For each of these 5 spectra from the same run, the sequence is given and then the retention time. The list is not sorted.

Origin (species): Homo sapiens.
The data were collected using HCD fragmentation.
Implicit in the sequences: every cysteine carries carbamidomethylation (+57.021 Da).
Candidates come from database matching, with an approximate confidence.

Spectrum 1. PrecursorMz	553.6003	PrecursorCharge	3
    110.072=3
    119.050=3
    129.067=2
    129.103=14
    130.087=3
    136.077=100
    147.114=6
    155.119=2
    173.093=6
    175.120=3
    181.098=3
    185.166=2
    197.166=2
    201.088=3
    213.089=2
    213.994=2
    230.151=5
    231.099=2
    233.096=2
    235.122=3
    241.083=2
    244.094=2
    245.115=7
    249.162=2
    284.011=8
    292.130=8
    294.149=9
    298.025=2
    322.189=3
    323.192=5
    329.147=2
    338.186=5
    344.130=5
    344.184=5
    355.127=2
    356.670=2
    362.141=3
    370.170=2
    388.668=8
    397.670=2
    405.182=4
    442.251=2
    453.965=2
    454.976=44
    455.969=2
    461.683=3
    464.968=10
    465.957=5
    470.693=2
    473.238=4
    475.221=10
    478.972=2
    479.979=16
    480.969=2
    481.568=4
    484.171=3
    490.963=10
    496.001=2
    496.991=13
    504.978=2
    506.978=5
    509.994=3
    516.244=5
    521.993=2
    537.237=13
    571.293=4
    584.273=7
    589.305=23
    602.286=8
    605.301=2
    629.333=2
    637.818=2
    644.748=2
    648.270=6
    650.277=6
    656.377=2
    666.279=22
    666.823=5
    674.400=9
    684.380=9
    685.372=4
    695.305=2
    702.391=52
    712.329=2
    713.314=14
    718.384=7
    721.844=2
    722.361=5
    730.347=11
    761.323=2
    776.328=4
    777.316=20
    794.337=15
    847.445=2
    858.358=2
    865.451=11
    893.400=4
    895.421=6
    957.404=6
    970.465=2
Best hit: KVMTELYQENEM(+15.99)K, probability 0.99
Identified fragments:
147.114 → y1
294.149 → y2
537.237 → y4
666.279 → y5
794.337 → y6
397.670 → y6++
957.404 → y7
589.305 → b5
702.391 → b6
865.451 → b7
129.103 → y1-H2O
130.087 → y1-NH3
230.151 → y2-CH4SO
405.182 → y3-H2O
473.238 → y4-CH4SO
648.270 → y5-H2O
776.328 → y6-H2O
777.316 → y6-NH3
388.668 → y6-H2O++
893.400 → y7-CH4SO
470.693 → y7-NH3++
442.251 → b4-H2O
571.293 → b5-H2O
684.380 → b6-H2O
847.445 → b7-H2O
213.089 → int. TE-H2O
231.099 → int. TE
233.096 → int. MT
244.094 → int. EN
292.130 → int. YQ
344.130 → int. MTE-H2O
344.184 → int. TEL
362.141 → int. MTE
136.077 → immonium Y
Elution time: 30.9 minutes

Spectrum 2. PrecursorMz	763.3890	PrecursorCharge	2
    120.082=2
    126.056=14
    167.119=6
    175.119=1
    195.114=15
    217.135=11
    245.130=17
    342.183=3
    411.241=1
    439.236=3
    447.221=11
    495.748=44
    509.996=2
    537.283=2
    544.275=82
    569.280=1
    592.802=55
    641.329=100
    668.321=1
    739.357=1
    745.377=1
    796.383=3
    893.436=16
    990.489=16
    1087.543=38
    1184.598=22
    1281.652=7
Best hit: PFPPPPPGAMFGASR, probability 0.99
Identified fragments:
175.119 → y1
537.283 → y5
668.321 → y6
739.357 → y7
796.383 → y8
893.436 → y9
447.221 → y9++
990.489 → y10
495.748 → y10++
1087.543 → y11
544.275 → y11++
1184.598 → y12
592.802 → y12++
1281.652 → y13
641.329 → y13++
245.130 → b2
342.183 → b3
439.236 → b4
217.135 → a2
411.241 → a4
167.119 → int. PP-CO
195.114 → int. PP
120.082 → immonium F
Elution time: 49.0 minutes

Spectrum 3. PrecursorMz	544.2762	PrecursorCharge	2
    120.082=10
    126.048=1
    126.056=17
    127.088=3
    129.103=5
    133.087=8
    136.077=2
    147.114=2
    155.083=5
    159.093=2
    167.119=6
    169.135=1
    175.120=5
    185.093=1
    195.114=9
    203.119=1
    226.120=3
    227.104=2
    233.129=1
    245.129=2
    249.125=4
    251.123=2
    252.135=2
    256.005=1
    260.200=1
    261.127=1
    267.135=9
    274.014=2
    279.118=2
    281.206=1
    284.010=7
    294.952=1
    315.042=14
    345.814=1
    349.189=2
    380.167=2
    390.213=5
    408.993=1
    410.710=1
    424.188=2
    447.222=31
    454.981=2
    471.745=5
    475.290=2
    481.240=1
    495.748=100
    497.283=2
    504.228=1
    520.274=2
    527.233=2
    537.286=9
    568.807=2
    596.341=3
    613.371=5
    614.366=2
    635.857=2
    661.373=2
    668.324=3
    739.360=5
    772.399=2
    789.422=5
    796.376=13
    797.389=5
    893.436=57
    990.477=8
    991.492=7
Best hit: PPPGAMFGASR, probability 0.99
Identified fragments:
175.120 → y1
390.213 → y4
537.286 → y5
668.324 → y6
739.360 → y7
796.376 → y8
893.436 → y9
447.222 → y9++
495.748 → y10++
195.114 → b2
349.189 → b4
245.129 → y2-NH3
167.119 → a2
127.088 → int. PG-CO
155.083 → int. PG
226.120 → int. PGA
251.123 → int. MF-CO
252.135 → int. PPG
279.118 → int. MF
504.228 → int. PGAMF
120.082 → immonium F
Elution time: 48.8 minutes

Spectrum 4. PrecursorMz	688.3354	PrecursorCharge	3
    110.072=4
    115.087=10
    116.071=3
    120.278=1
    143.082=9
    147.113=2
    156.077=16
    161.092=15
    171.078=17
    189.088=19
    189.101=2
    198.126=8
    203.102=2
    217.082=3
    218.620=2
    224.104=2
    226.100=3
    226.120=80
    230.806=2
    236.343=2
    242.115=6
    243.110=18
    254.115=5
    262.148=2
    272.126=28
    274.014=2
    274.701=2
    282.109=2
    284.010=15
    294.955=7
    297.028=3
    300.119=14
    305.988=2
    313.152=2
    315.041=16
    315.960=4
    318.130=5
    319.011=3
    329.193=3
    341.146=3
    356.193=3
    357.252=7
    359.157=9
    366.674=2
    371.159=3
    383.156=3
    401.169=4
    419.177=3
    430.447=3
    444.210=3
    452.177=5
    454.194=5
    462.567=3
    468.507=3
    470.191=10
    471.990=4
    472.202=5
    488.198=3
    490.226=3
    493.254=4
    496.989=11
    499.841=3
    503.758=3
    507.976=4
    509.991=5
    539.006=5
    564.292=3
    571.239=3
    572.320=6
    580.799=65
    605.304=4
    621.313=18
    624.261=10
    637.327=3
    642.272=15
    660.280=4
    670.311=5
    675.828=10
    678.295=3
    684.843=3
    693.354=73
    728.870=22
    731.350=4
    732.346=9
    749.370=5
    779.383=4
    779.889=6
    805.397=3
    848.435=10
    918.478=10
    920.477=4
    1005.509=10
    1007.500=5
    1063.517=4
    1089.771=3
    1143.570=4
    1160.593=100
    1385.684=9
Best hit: STTSETAPQPGSAVQGAHISH, probability 0.99
Identified fragments:
156.077 → y1
243.110 → y2
356.193 → y3
493.254 → y4
564.292 → y5
621.313 → y6
749.370 → y7
848.435 → y8
503.758 → y10++
1063.517 → y11
1160.593 → y12
580.799 → y12++
1385.684 → y14
693.354 → y14++
728.870 → y15++
779.383 → y16++
189.088 → b2
678.295 → b7
731.350 → y7-H2O
732.346 → y7-NH3
366.674 → y7-NH3++
1143.570 → y12-NH3
684.843 → y14-NH3++
171.078 → b2-H2O
272.126 → b3-H2O
359.157 → b4-H2O
488.198 → b5-H2O
660.280 → b7-H2O
161.092 → a2
198.126 → int. PQ-CO
203.102 → int. TT
217.082 → int. SE
224.104 → int. PGS-H2O
226.120 → int. PQ
242.115 → int. PGS
300.119 → int. TSE-H2O
313.152 → int. PGSA
318.130 → int. TSE
419.177 → int. TTSE
110.072 → immonium H
779.889 → y16++ iso1
Elution time: 29.2 minutes

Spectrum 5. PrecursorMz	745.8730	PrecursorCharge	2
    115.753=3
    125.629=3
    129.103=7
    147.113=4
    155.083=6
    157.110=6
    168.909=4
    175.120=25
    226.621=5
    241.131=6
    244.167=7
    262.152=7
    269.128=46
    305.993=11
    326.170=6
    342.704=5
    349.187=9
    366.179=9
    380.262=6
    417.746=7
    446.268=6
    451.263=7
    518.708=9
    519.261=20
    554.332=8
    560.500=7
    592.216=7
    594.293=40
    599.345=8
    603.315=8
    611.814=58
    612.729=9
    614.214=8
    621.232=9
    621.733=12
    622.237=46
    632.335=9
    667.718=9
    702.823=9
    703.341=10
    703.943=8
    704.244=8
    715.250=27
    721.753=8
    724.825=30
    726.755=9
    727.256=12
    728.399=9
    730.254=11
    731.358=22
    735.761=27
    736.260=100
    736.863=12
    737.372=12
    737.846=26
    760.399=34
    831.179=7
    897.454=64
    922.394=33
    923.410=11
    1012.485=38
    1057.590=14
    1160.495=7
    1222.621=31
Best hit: PGNPLDHQITNER, probability 0.99
Identified fragments:
175.120 → y1
519.261 → y4
632.335 → y5
760.399 → y6
897.454 → y7
1012.485 → y8
1222.621 → y10
611.814 → y10++
155.083 → b2
269.128 → b3
366.179 → b4
594.293 → b6
731.358 → b7
157.110 → y1-H2O
241.131 → a3
736.863 → parent-H2O++
737.372 → parent-NH3++
Elution time: 31.0 minutes